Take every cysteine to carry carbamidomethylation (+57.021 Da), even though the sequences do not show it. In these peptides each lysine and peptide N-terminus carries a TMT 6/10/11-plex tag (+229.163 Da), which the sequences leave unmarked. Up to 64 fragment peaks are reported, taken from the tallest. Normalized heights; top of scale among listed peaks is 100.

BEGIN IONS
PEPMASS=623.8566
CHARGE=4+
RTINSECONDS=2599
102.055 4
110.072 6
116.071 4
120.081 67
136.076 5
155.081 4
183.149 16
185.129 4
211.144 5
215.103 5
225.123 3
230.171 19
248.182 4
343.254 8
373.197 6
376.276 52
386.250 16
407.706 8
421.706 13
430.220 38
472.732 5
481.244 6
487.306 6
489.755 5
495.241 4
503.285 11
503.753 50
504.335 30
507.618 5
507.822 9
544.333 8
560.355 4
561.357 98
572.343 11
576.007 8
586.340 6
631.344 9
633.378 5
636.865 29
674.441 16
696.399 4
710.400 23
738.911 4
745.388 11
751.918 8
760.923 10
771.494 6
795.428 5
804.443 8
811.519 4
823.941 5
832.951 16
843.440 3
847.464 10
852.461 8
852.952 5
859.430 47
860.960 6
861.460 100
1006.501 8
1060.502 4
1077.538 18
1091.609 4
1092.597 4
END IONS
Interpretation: LNEAKEEFTSGGPLGQK
Estimated probability: 99%
Lower-ranked matches: none close
Mods: only the fixed ones | Formula: C102[13C]12H185N24[15N]3O34 | Monoisotopic mass: 2491.3891 Da | Error: +3.3 ppm | Explained intensity: 64% | Backbone bonds with an ion: 14 of 16 | Source protein: Platelet-activating factor acetylhydrolase IB subunit alpha (Pafah1b1, P63004) | Protein's organism: Rattus norvegicus | Neutral mass: 2491.397 Da | Stretches of unproven order: N2-E3, A4-K5
Peaks accounted for: 376.276 y1, 504.335 y2, 561.357 y3, 674.441 y4, 771.494 y5, 386.250 y5^2, 343.254 b1, 586.340 b3, 507.822 b5^2, 572.343 b6^2, 636.865 b7^2, 710.400 b8^2, 760.923 b9^2, 804.443 b10^2, 832.951 b11^2, 861.460 b12^2, 487.306 y2-NH3, 544.333 y3-NH3, 751.918 b9-H2O^2, 795.428 b10-H2O^2, 823.941 b11-H2O^2, 852.461 b12-H2O^2, 852.952 b12-NH3^2, 155.081 internal-GP, 183.149 internal-PL-CO, 211.144 internal-PL, 102.055 immonium E, 120.081 immonium F, 230.171 intact tag

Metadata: The biological source of the sample is Rattus norvegicus. Sample conditions: material: adenohypophysis; multiplexed conditions: negative control and GnRH (gonadorelin) treated. Digestion protease: trypsin. MS2 spectra: HCD, acquired on Q Exactive HF.